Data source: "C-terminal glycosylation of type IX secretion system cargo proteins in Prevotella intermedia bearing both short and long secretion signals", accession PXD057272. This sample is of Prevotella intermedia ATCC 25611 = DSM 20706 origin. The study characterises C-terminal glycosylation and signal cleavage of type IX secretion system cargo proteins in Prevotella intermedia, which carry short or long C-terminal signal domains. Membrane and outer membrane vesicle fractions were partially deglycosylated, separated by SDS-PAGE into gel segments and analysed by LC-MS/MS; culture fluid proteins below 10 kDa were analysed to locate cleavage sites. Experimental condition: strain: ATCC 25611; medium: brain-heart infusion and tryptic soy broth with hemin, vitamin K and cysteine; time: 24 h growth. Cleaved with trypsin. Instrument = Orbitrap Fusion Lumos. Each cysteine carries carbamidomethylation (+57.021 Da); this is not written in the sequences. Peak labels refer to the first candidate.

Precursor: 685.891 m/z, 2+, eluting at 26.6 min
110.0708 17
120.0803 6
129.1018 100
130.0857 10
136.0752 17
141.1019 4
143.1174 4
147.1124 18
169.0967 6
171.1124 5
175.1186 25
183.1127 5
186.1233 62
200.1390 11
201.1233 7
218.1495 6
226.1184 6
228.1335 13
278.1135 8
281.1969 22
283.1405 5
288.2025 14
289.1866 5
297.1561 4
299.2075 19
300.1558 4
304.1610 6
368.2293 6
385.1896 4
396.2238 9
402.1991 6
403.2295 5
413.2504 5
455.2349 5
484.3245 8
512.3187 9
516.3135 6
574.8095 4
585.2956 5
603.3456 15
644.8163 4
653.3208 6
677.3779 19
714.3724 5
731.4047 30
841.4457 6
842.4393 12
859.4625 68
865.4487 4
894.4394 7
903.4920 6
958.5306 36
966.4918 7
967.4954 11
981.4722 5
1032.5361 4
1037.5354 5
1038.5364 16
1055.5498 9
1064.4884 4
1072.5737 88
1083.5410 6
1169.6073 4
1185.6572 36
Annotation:
- 169.0967: b2-NH3+
- 175.1186: y1+
- 183.1127: internal SL-H2O
- 186.1233: b2+
- 200.1390: internal IN-CO
- 201.1233: internal SL
- 228.1335: internal IN
- 281.1969: b3-H2O+
- 299.2075: b3+
- 304.1610: y2+
- 396.2238: b4-NH3+
- 403.2295: y3+
- 413.2504: b4+
- 484.3245: a5+
- 512.3187: b5+
- 516.3135: y4+
- 603.3456: y5+
- 677.3779: precursor-NH3++
- 714.3724: y6-NH3+
- 731.4047: y6+
- 841.4457: y7-H2O+
- 842.4393: y7-NH3+
- 859.4625: y7+
- 958.5306: y8+
- 1055.5498: y9-NH3+
- 1072.5737: y9+
- 1185.6572: y10+
Likeliest peptide: GKINVQQSLVER
ID confidence: 99%
Matched intensity: 60% | Precursor neutral mass: 1369.767 Da | Residues the ladder does not order: G1-K2